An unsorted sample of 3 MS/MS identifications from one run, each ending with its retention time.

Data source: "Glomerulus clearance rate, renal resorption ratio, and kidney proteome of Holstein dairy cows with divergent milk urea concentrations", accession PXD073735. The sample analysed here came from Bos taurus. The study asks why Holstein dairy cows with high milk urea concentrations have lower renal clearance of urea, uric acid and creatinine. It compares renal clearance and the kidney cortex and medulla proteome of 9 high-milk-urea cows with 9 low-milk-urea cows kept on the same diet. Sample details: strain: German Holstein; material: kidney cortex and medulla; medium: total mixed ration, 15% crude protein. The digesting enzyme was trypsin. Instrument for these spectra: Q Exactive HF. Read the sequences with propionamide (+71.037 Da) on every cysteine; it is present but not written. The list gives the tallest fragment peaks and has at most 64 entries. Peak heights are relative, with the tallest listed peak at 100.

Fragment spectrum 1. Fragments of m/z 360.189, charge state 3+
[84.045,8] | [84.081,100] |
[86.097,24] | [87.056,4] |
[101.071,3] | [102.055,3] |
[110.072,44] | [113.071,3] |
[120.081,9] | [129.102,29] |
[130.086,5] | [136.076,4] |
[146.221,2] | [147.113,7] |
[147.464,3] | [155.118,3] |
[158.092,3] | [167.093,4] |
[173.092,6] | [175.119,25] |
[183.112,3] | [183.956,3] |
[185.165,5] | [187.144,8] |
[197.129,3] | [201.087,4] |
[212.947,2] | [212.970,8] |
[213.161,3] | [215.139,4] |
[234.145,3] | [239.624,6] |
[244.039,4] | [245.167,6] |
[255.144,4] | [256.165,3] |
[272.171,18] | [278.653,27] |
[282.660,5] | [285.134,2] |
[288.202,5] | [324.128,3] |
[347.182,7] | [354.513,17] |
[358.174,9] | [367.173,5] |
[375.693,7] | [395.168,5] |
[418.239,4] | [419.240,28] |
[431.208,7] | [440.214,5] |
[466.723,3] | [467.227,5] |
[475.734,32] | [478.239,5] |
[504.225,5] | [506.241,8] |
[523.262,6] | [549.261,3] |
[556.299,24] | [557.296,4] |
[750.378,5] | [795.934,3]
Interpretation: KAEGHHFPR - 99%
Annotation:
84.045,imm E-H2O
84.081,imm K-NH3
102.055,imm E
110.072,imm H
120.081,imm F
158.092,y1-NH3
173.092,internal-AE-CO
175.119,y1
183.112,b2-NH3
201.087,internal-AE
255.144,y2-NH3
272.171,y2
278.653,y4++
285.134,internal-HF
324.128,internal-EGH
347.182,y5++
354.513,precursor-NH3+++
375.693,y6++
395.168,internal-AEGH
419.240,y3
431.208,y7-H2O++
440.214,y7++
466.723,y8-H2O++
475.734,y8++
506.241,b5-NH3
523.262,b5
556.299,y4
750.378,y6
Recorded at 22.6 min

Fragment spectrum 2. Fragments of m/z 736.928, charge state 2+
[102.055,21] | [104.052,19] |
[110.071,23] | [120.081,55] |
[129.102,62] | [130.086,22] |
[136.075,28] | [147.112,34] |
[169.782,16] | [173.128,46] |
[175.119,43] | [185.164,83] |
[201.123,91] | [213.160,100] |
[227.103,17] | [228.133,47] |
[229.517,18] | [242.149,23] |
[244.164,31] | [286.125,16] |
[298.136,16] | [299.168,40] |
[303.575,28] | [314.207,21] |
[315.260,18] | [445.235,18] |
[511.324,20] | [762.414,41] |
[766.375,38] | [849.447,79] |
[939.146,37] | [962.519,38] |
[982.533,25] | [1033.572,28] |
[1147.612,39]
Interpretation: VILNALSGFISNPK - 99%
Annotation:
120.081,imm F
129.102,y1-H2O
130.086,y1-NH3
147.112,y1
173.128,internal-LS-CO
185.164,a2
201.123,internal-LS
213.160,b2
228.133,internal-LN
244.164,y2
445.235,y4
511.324,b5
762.414,y7
849.447,y8
962.519,y9
1033.572,y10
1147.612,y11
Recorded at 74.9 min

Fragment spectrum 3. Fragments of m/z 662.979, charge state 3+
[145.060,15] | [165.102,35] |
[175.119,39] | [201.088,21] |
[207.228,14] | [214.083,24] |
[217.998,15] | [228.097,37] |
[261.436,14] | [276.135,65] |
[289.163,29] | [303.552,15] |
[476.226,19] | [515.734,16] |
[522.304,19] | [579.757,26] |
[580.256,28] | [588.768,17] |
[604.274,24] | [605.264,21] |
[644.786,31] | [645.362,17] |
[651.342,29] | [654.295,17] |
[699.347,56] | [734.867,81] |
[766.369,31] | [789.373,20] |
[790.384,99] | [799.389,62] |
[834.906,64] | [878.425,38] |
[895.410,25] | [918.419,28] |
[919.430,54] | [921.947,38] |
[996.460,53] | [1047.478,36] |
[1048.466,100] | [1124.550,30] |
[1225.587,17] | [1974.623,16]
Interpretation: GSSSAEATATKTEDESFLR - 99%
Annotation:
145.060,b2
175.119,y1
201.088,internal-AE
214.083,b3-H2O
522.304,y4
651.342,y5
699.347,y12++
734.867,y13++
766.369,y6
790.384,y14-H2O++
799.389,y14++
834.906,y15++
878.425,y16++
895.410,y7
921.947,y17++
996.460,y8
1124.550,y9
1225.587,y10
Recorded at 35.9 min